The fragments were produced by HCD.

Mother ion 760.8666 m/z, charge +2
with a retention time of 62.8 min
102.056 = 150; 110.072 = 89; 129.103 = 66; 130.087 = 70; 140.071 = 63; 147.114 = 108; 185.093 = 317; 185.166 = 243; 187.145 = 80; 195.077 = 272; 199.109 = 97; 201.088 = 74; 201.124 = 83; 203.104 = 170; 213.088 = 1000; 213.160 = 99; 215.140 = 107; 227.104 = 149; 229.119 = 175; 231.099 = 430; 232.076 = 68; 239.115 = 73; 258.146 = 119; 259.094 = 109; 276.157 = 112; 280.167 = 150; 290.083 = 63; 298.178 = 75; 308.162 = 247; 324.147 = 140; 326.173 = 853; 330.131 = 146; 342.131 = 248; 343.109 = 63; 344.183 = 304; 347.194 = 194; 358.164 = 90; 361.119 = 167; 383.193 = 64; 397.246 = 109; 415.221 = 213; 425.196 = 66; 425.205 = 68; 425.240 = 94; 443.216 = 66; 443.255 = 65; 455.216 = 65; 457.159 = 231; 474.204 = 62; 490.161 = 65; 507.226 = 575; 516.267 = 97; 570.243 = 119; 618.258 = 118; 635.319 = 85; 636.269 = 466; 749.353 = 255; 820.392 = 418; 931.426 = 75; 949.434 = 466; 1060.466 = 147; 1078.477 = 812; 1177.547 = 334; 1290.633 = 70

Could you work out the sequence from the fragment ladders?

Precursor record: m/z 760.8666 | charge 2+ | neutral mass 1519.719 Da.

Starting from water plus a proton (19.018), the y series reads from the C-terminus:
y1 147.114: +128.096 = K
y2 276.157: +129.043 = E
y3 347.194: +71.037 = A
y4 507.226: +160.032 = C(+57.02)
y5 636.269: +129.043 = perhaps E
y6 749.353: +113.084 = L/I
y7 820.392: +71.039 = A
y8 949.434: +129.042 = E
y9 1078.477: +129.043 = E
y10 1177.547: +99.070 = V
y11 1290.633: +113.086 = L/I
Gap between the last y ion and the whole peptide (MH+): 230.09 = a mass that would fit E + T, or M + V

In the b series, reading runs from the N-terminus and begins at a proton (1.007):
b2 231.099: +230.092 = a mass that would fit E + T, or M + V
b3 344.183: +113.084 = L/I
b4 443.255: +99.072 = V

That gives <gap 230.092>LVEEAL<gap 129.043>C[+57.0215]AEK; these steps do not settle the rest. L is written for L/I.

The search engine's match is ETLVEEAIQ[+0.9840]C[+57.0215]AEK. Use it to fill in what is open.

ET accounts for the 230.092 gap (calc. 230.090).
Q[+0.9840] accounts for the 129.043 gap (calc. 129.043).
Calculated mass 1519.708 Da; observed 1519.719 Da.

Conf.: 0.99
Marked peaks:
213.088 → b2-18
326.173 → b3-18
1078.477 → y9
507.226 → y4
636.269 → y5
949.434 → y8
231.099 → b2
820.392 → y7
1177.547 → y10
344.183 → b3
749.353 → y6
185.166 → internal LV-28
347.194 → y3
229.119 → internal VE
203.104 → a2
361.119 → internal Q[+0.9840]C[+57.0215]A
102.056 → a1
1060.466 → y9-18
330.131 → internal EEA
258.146 → y2-18
618.258 → y5-18
276.157 → y2
259.094 → internal EE
147.114 → y1
215.140 → internal TL
213.160 → internal LV
425.240 → b4-18
358.164 → internal VEE
201.124 → internal VE-28
187.145 → internal TL-28
931.426 → y8-18
201.088 → internal EA
130.087 → y1-17
1290.633 → y11
232.076 → internal C[+57.0215]A
129.103 → y1-18
443.216 → internal EEAI
443.255 → b4
490.161 → internal Q[+0.9840]C[+57.0215]AE
290.083 → internal Q[+0.9840]C[+57.0215]
474.204 → internal AIQ[+0.9840]C[+57.0215]